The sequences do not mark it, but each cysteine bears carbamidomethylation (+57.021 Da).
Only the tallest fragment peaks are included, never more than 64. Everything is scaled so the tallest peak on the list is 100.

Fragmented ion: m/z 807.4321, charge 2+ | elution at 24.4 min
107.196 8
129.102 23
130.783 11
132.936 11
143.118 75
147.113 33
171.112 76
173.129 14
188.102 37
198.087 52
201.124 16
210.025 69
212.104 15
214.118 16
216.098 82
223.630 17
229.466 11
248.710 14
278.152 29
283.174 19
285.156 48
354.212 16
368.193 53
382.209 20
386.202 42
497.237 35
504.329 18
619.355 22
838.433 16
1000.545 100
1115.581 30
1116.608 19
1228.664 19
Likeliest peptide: AVNTLDPNGIDLLMK
Estimated confidence: firm, 99%
Alternative assignments: none
Modified residues: none; Formula: C70H120N18O23S; Precursor mass error: +0.1 ppm; Explained intensity: 77%; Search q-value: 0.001; Observed mass: 1612.850 Da; Stretches of unproven order: A1-V2, P7-I10
Peaks accounted for: y9 at 1000.545, int. NT at 216.098, b2 at 171.112, a2 at 143.118, b4-H2O at 368.193, int. NT-H2O at 198.087, b3 at 285.156, b4 at 386.202, int. NT-CO at 188.102, int. PNGID at 497.237, y1 at 147.113, y10 at 1115.581, y2 at 278.152, y1-H2O at 129.102, y5 at 619.355, int. PNGI at 382.209, y11 at 1228.664, y4 at 504.329, int. VN at 214.118, int. PN at 212.104

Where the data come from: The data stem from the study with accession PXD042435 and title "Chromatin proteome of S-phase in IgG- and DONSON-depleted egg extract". The material is from Xenopus laevis. Recorded for this sample: material: egg extract replicating chromatin; fraction: band 10. The enzyme used for digestion was trypsin. For these measurements the instrument was Orbitrap Fusion Lumos.